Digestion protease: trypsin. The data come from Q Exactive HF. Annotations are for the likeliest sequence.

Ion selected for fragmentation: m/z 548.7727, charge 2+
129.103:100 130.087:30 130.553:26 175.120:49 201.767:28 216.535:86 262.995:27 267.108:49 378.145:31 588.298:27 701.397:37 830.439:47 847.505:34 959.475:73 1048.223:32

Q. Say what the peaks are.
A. 175.120 is y1 | 267.108 is b2 | 378.145 is b3-H2O | 701.397 is y6 | 830.439 is y7 | 959.475 is y8

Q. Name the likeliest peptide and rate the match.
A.
  HEEVENIAR | 95%